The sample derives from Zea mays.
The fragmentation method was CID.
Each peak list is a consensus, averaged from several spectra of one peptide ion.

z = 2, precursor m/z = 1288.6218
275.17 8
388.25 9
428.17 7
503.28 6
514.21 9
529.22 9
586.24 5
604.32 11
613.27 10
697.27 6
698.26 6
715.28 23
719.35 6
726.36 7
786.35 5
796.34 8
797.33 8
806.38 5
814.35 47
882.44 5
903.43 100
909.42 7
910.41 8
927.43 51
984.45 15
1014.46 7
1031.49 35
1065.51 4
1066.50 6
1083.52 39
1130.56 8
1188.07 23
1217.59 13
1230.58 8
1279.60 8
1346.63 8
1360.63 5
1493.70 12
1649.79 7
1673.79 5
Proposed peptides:
* SNPETGEVIGVFESVQPSDTDLGAK 0.99
PTMs: none; Formula: C110H174N28O43; Monoisotopic mass: 2575.2290 Da
Identified fragments:
275.17 8 y_3
388.25 9 y_4
428.17 7 b_4
503.28 6 y_5
514.21 9 int(PETGE)
529.22 9 b_5
586.24 5 b_6
604.32 11 y_6
613.27 10 int(PETGEV)
697.27 6 b_7-H2O
698.26 6 b_7-NH3
715.28 23 b_7
719.35 6 y_7
726.36 7 ?
786.35 5 a_8
796.34 8 b_8-H2O
797.33 8 b_8-NH3
806.38 5 y_8
814.35 47 b_8
882.44 5 ?
903.43 100 y_9
909.42 7 b_9-H2O
910.41 8 b_9-H2O isotope
927.43 51 b_9
984.45 15 b_10
1014.46 7 y_10-NH3
1031.49 35 y_10
1065.51 4 b_11-H2O
1066.50 6 b_11-NH3
1083.52 39 b_11
1130.56 8 y_11
1188.07 23 y_23²⁺
1217.59 13 y_12
1230.58 8 b_12
1279.60 8 precursor-H2O²⁺
1346.63 8 y_13
1360.63 5 ?
1493.70 12 y_14
1649.79 7 y_16
1673.79 5 b_16